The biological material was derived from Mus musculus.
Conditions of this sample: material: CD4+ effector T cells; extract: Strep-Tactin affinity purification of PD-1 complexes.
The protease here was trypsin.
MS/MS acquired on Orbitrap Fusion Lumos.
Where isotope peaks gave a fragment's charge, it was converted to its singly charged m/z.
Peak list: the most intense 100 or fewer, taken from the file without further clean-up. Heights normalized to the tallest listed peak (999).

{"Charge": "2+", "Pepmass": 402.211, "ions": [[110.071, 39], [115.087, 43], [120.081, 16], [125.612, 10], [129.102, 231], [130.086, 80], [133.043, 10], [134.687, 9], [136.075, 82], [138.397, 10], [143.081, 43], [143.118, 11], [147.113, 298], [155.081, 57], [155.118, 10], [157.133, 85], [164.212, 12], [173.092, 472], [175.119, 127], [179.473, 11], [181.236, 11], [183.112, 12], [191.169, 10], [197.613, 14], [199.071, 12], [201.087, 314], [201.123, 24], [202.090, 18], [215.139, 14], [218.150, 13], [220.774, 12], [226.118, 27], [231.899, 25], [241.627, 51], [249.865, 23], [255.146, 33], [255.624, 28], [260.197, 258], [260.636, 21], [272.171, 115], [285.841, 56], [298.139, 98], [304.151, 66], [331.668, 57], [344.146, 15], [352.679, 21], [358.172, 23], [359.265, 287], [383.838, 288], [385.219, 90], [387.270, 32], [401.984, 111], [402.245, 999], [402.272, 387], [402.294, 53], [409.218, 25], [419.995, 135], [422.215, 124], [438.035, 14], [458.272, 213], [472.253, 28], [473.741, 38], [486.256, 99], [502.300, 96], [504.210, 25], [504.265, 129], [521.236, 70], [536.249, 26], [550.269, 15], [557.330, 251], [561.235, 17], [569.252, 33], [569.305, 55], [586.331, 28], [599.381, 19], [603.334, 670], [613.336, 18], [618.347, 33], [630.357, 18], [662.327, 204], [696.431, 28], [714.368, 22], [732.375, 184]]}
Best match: AEVS[Formyl]ELK
Estimated confidence: 0.90
Modifications: formylation on S4 | Theoretical neutral mass: 802.4072 Da | Explained intensity: 35% | Bonds covered: 5 of 6 | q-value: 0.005 | Order not shown by the fragments: S4-E5
Peak identities: y1-H2O at 129.102; y1-NH3 at 130.086; y1 at 147.113; a2 at 173.092; b2 at 201.087; b2 iso1 at 202.090; y2 at 260.197; EVS[Formyl] internal at 344.146; y4-H2O at 486.256; y4 at 504.265; y5 at 603.334; y6-H2O at 714.368; y6 at 732.375